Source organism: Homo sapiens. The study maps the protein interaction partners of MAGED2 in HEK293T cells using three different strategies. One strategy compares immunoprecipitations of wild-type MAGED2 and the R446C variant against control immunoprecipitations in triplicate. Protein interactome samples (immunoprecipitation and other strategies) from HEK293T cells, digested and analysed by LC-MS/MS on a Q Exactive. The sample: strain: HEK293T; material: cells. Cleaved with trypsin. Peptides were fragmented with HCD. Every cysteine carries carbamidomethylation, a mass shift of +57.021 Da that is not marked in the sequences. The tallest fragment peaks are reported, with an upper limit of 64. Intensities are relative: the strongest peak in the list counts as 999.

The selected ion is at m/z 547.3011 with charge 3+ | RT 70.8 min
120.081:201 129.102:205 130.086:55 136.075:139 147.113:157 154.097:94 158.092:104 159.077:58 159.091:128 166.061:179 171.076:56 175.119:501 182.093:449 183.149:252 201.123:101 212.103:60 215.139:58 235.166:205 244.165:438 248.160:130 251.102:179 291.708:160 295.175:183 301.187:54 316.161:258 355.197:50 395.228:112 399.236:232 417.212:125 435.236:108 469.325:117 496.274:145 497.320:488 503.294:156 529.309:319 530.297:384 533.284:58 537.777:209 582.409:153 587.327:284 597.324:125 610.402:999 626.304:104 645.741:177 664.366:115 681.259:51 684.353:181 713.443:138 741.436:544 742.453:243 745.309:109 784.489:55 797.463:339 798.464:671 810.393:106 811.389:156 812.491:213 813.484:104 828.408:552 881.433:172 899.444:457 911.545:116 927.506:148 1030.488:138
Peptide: VRQILMASGSTTFTK (prob. 99%)
Modified residues: none | Formula: C71H122N20O22S | Intensity explained: 40% | Bonds covered: 10 of 14 | Order not fixed by the main ion series: V1-I4, S8-G9
Annotation:
147.113	y1+
248.160	y2+
395.228	y3+
496.274	y4+
597.324	y5+
684.353	y6+
828.408	y8+
899.444	y9+
1030.488	y10+
497.320	b4+
610.402	b5+
741.436	b6+
129.102	y1-H2O+
130.086	y1-NH3+
810.393	y8-H2O+
811.389	y8-NH3+
881.433	y9-H2O+
120.081	b2-NH3++
469.325	a4+
582.409	a5+
713.443	a6+